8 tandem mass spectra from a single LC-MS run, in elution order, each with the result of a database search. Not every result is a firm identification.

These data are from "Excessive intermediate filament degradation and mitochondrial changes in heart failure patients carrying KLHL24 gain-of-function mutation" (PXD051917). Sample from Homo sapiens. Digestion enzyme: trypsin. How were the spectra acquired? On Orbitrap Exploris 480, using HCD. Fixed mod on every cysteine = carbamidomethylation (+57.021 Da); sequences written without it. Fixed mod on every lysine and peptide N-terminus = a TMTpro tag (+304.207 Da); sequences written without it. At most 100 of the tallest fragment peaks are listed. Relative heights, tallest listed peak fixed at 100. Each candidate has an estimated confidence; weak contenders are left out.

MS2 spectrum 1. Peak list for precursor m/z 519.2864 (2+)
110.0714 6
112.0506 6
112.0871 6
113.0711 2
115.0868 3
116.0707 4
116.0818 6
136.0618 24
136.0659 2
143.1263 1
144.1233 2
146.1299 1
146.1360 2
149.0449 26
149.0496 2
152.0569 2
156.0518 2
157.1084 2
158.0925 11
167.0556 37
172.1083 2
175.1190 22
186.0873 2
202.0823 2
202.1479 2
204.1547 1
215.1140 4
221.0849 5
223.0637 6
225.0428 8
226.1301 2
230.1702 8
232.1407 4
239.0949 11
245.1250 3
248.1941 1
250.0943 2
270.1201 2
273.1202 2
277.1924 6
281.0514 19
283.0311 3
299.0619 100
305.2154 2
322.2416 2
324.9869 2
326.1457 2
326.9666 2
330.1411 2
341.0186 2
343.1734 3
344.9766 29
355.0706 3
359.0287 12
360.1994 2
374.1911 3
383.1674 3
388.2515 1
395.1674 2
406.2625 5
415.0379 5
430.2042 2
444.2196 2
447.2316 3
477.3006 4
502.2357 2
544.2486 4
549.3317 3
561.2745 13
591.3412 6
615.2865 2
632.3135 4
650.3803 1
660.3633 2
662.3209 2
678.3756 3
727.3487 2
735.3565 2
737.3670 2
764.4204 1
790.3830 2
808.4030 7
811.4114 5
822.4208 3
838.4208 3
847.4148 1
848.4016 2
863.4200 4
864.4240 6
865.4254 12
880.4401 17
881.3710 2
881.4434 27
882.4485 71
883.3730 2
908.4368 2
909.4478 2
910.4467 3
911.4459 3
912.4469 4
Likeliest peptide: TANSQGR
Conf.: 0.90
Not ruled out: none
Modifications: only the fixed ones | Calculated monoisotopic mass: 1036.5586 Da | Precursor error: -0.4 ppm
Fragment annotation:
  175.1190 y1
  232.1407 y2
  360.1994 y3
  447.2316 y4
  561.2745 y5
  632.3135 y6
  406.2625 b1
  477.3006 b2
  591.3412 b3
  678.3756 b4
  157.1084 y1-H2O
  158.0925 y1-NH3
  215.1140 y2-NH3
  343.1734 y3-NH3
  430.2042 y4-NH3
  544.2486 y5-NH3
  615.2865 y6-NH3
  660.3633 b4-H2O
  650.3803 a4
  112.0871 R-NH3 immonium
  305.2154 whole tag

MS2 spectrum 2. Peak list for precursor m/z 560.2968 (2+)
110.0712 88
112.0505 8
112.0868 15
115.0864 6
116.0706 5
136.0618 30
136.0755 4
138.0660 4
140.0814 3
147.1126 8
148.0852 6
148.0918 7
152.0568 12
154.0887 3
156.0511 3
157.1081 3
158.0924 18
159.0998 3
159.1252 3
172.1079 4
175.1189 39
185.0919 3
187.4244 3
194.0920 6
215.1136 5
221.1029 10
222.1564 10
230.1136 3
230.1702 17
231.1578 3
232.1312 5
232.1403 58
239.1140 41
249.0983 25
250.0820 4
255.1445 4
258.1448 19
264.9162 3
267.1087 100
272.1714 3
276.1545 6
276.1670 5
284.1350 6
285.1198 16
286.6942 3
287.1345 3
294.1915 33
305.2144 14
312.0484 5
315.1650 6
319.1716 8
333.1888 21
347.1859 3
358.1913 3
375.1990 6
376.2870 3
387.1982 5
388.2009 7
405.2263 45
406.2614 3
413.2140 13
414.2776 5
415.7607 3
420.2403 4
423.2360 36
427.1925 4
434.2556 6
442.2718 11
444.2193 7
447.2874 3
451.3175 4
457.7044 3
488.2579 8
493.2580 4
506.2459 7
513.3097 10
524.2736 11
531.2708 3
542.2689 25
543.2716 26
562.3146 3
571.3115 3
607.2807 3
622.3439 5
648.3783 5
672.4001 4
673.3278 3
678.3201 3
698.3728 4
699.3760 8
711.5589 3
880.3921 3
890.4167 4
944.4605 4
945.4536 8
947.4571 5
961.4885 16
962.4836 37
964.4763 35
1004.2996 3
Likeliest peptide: HAYPDGR
Conf.: 0.90
Not ruled out: none
Modifications: only the fixed ones | Calculated monoisotopic mass: 1118.5793 Da | Precursor error: -0.3 ppm
Fragment annotation:
  175.1189 y1
  232.1403 y2
  444.2193 y4
  607.2807 y5
  678.3201 y6
  442.2718 b1
  513.3097 b2
  157.1081 y1-H2O
  158.0924 y1-NH3
  215.1136 y2-NH3
  427.1925 y4-NH3
  414.2776 a1
  648.3783 a3
  110.0712 H immonium
  112.0868 R-NH3 immonium
  136.0755 Y immonium
  305.2144 whole tag

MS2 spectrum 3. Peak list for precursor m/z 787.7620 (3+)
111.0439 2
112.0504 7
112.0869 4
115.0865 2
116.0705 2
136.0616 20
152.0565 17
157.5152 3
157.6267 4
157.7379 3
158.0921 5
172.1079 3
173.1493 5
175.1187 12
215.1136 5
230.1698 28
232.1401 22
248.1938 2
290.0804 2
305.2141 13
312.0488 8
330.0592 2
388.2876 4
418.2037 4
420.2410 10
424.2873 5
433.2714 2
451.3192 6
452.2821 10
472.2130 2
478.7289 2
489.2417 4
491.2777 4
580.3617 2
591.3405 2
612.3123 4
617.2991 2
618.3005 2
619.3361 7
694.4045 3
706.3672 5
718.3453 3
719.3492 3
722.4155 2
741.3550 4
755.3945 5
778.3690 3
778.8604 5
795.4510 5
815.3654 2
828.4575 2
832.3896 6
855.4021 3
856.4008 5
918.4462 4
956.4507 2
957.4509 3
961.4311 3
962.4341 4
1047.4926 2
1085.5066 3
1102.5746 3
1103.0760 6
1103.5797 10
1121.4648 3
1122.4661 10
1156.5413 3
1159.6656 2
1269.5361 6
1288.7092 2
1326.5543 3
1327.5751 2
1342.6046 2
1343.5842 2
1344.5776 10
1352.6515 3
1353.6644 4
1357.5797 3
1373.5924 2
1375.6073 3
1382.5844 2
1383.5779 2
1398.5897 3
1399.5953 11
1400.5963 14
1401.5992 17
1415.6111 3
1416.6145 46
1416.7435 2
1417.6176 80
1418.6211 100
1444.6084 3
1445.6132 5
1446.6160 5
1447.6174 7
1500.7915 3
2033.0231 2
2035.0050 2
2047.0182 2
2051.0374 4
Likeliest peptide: DAQSPDESKTNEK
Conf.: 0.90
Not ruled out: none
Modifications: only the fixed ones | Calculated monoisotopic mass: 2360.2641 Da | Precursor error: +0.0 ppm
Fragment annotation:
  451.3192 y1
  580.3617 y2
  694.4045 y3
  795.4510 y4
  722.4155 y7(2+)
  828.4575 y9(2+)
  420.2410 b1
  491.2777 b2
  619.3361 b3
  706.3672 b4
  918.4462 b6
  1047.4926 b7
  591.3405 a3
  305.2141 whole tag
Probably mixed in: FCENTQAGEGR (2+, m/z 786.87): y1 175.1187, y2 232.1401, y4 418.2037, y5 489.2417, b2 612.3123, y6 617.2991, y7 718.3453, b3 741.3550, y8 832.3896, b4 855.4021, b5 956.4507, y9 961.4311, y10 1121.4648

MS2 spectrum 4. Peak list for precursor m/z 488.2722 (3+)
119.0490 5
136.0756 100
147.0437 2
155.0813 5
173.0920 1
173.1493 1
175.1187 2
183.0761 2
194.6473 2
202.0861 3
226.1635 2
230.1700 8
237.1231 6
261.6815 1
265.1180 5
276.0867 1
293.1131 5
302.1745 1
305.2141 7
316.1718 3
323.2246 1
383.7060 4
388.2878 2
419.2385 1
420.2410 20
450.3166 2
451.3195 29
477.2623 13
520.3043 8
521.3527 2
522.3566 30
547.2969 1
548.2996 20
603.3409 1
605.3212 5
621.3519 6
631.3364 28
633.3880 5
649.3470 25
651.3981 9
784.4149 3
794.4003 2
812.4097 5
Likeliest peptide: AAEDSYAK
Conf.: 0.65
Not ruled out: none
Fragment annotation:
  451.3195 y1
  226.1635 y1(2+)
  522.3566 y2
  261.6815 y2(2+)
  136.0756 Y immonium
  305.2141 whole tag

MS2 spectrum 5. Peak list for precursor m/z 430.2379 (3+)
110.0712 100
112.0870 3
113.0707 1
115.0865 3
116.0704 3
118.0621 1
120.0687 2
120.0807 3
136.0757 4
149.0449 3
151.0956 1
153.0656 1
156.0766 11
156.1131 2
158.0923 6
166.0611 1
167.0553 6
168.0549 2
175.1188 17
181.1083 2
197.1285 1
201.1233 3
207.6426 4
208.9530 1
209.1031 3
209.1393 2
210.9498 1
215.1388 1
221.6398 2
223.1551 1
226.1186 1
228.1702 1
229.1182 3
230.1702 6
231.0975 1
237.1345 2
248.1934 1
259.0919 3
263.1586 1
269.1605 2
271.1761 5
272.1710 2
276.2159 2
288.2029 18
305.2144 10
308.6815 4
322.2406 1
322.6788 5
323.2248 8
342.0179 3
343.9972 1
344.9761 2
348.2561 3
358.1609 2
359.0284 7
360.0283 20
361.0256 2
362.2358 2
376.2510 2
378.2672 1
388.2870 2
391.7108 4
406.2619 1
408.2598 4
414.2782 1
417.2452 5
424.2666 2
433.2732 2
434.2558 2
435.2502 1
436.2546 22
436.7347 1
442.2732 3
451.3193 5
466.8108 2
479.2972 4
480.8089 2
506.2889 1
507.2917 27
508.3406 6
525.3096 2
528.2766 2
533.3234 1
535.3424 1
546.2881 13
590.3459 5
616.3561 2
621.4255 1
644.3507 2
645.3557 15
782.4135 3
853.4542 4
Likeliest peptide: MAHVEELR
Conf.: 0.99
Not ruled out: none
Modifications: only the fixed ones | Calculated monoisotopic mass: 1287.6930 Da | Precursor error: -0.9 ppm
Fragment annotation:
  175.1188 y1
  288.2029 y2
  417.2452 y3
  546.2881 y4
  645.3557 y5
  782.4135 y6
  391.7108 y6(2+)
  853.4542 y7
  436.2546 b1
  507.2917 b2
  644.3507 b3
  322.6788 b3(2+)
  436.7347 b5(2+)
  158.0923 y1-NH3
  271.1761 y2-NH3
  528.2766 y4-H2O
  408.2598 a1
  479.2972 a2
  616.3561 a3
  181.1083 internal-AH-CO
  201.1233 internal-VE-CO
  209.1031 internal-AH
  209.1393 internal-HV-CO
  229.1182 internal-VE
  231.0975 internal-EE-CO
  237.1345 internal-HV
  259.0919 internal-EE
  358.1609 internal-VEE
  110.0712 H immonium
  112.0870 R-NH3 immonium
  305.2144 whole tag

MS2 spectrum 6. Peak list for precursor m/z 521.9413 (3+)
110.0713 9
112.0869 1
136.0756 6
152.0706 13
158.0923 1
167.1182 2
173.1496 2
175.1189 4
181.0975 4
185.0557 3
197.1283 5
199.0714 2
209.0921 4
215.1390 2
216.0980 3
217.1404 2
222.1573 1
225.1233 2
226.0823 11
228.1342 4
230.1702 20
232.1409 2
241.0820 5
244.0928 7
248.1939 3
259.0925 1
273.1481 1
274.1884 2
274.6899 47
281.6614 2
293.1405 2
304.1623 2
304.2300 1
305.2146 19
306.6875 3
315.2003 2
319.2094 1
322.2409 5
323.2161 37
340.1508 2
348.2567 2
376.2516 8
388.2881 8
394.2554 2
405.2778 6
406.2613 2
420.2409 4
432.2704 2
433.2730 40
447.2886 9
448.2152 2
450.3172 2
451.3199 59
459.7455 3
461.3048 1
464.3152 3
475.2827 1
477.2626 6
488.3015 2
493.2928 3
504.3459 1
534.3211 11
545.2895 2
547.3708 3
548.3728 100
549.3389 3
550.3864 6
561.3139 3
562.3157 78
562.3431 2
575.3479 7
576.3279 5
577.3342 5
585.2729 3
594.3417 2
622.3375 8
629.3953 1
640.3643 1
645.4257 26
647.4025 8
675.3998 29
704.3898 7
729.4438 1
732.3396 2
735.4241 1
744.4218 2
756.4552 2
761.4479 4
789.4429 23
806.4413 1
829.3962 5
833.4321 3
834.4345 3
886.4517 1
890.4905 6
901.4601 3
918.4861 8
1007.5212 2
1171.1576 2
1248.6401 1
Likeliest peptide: TSEIPFHSEGR
Conf.: 0.90
Not ruled out: none
Modifications: only the fixed ones | Calculated monoisotopic mass: 1562.8014 Da | Precursor error: +0.5 ppm
Fragment annotation:
  175.1189 y1
  232.1409 y2
  181.0975 y3(2+)
  448.2152 y4
  585.2729 y5
  293.1405 y5(2+)
  732.3396 y6
  829.3962 y7
  406.2613 b1
  493.2928 b2
  622.3375 b3
  735.4241 b4
  158.0923 y1-NH3
  216.0980 y4-NH3(2+)
  475.2827 b2-H2O
  594.3417 a3
  110.0713 H immonium
  112.0869 R-NH3 immonium
  305.2146 whole tag
Probably mixed in: QELNEPPK (3+, m/z 521.64): y1 451.3199, y2 548.3728, b2 562.3157, y3 645.4257, b3 675.3998, b4 789.4429, b5 918.4861

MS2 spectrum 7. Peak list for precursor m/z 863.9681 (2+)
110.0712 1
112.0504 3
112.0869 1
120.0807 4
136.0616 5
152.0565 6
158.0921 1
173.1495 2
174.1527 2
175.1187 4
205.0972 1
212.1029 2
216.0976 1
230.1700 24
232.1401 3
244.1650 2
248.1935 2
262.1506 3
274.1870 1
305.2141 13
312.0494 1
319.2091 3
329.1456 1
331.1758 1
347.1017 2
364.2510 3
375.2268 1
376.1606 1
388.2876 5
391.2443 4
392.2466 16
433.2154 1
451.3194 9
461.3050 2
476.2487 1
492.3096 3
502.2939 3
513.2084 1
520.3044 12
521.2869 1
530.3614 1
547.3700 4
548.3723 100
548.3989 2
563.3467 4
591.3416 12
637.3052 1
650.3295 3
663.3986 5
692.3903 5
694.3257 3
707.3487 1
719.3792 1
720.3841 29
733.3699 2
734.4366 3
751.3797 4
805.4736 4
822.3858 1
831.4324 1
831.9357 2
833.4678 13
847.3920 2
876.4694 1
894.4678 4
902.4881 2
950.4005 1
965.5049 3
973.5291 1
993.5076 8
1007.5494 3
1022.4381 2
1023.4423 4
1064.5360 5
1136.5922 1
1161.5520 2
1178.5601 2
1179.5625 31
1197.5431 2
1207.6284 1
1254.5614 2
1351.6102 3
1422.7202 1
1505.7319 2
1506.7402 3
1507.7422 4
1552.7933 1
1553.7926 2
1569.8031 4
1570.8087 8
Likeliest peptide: SQAELCADPK
Conf.: 0.99
Not ruled out: none
Modifications: only the fixed ones | Calculated monoisotopic mass: 1725.9217 Da | Precursor error: -0.0 ppm
Fragment annotation:
  451.3194 y1
  548.3723 y2
  663.3986 y3
  734.4366 y4
  894.4678 y5
  1007.5494 y6
  1136.5922 y7
  1207.6284 y8
  392.2466 b1
  520.3044 b2
  591.3416 b3
  720.3841 b4
  833.4678 b5
  993.5076 b6
  1064.5360 b7
  1179.5625 b8
  530.3614 y2-H2O
  502.2939 b2-H2O
  1161.5520 b8-H2O
  364.2510 a1
  492.3096 a2
  563.3467 a3
  692.3903 a4
  805.4736 a5
  965.5049 a6
  329.1456 internal-QAE
  347.1017 internal-CAD
  305.2141 whole tag

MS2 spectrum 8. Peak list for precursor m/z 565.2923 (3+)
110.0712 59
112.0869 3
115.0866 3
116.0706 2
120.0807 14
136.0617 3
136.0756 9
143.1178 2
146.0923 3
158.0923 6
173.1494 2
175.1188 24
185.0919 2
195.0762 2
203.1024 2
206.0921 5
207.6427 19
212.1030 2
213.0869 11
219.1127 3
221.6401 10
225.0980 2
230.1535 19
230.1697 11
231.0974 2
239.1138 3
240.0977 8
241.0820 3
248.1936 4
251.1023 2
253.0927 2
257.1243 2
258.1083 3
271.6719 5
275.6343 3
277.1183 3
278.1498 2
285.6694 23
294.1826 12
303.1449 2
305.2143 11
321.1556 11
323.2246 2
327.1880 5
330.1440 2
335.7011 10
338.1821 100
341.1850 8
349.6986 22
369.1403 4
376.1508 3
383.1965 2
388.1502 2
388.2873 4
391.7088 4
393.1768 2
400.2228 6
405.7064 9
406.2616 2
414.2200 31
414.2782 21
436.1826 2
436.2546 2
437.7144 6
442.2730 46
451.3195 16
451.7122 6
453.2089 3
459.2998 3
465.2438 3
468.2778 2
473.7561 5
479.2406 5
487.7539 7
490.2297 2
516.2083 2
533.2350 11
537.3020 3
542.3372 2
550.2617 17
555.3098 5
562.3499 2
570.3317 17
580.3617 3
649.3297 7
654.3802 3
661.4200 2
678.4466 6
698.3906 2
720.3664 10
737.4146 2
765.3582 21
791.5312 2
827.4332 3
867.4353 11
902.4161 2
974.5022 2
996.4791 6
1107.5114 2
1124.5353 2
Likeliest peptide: HQQEFAVPDYR
Conf.: 0.99
Not ruled out: none
Modifications: only the fixed ones | Calculated monoisotopic mass: 1692.8545 Da | Precursor error: +0.4 ppm
Fragment annotation:
  175.1188 y1
  338.1821 y2
  453.2089 y3
  550.2617 y4
  275.6343 y4(2+)
  649.3297 y5
  720.3664 y6
  867.4353 y7
  996.4791 y8
  1124.5353 y9
  442.2730 b1
  221.6401 b1(2+)
  570.3317 b2
  285.6694 b2(2+)
  698.3906 b3
  349.6986 b3(2+)
  827.4332 b4
  414.2200 b4(2+)
  974.5022 b5
  487.7539 b5(2+)
  158.0923 y1-NH3
  321.1556 y2-NH3
  436.1826 y3-NH3
  533.2350 y4-NH3
  490.2297 y8-NH3(2+)
  1107.5114 y9-NH3
  341.1850 b3-NH3(2+)
  405.7064 b4-NH3(2+)
  479.2406 b5-NH3(2+)
  414.2782 a1
  542.3372 a2
  185.0919 internal-PD-CO
  213.0869 internal-PD
  219.1127 internal-FA
  240.0977 internal-QE-H2O
  257.1243 internal-QQ
  258.1083 internal-QE
  277.1183 internal-EF
  376.1508 internal-PDY
  110.0712 H immonium
  112.0869 R-NH3 immonium
  120.0807 F immonium
  136.0756 Y immonium
  305.2143 whole tag